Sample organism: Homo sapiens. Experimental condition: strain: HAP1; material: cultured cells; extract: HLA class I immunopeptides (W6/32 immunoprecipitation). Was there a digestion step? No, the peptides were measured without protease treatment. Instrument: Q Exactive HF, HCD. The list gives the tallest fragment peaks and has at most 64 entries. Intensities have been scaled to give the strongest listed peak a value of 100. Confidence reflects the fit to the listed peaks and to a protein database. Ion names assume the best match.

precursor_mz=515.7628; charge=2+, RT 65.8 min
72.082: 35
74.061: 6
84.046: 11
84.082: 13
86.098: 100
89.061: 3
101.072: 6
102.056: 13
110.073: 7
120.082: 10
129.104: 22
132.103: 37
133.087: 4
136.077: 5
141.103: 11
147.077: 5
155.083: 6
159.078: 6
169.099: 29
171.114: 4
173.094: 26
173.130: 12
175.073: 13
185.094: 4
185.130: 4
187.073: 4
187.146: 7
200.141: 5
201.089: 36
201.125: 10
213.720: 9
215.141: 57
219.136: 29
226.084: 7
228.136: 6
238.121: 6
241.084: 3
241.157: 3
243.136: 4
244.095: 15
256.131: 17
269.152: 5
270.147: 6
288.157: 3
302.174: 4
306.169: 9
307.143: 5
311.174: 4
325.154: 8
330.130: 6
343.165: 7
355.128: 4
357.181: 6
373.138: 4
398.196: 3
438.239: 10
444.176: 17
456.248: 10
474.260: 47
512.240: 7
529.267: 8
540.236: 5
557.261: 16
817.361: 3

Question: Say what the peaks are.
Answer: {"132.103": "y1", "219.136": "y2", "306.169": "y3", "474.260": "y5", "201.089": "b2", "330.130": "b3", "444.176": "b4", "557.261": "b5", "201.125": "y2-H2O", "288.157": "y3-H2O", "456.248": "y5-H2O", "540.236": "b5-NH3", "173.094": "a2", "529.267": "a5", "141.103": "PA-CO internal", "147.077": "SS-CO internal", "159.078": "AS internal", "169.099": "PA internal", "175.073": "SS internal", "200.141": "NI-CO internal", "226.084": "EN-H2O internal", "228.136": "NI internal", "238.121": "PAS-H2O internal", "244.095": "EN internal", "256.131": "PAS internal", "343.165": "PASS internal", "355.128": "EEN-H2O internal", "357.181": "ENI internal", "373.138": "EEN internal", "84.046": "immonium E-H2O", "86.098": "immonium L/I", "102.056": "immonium E"}

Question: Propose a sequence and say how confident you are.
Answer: AEENIPASSL
Estimated confidence: 99%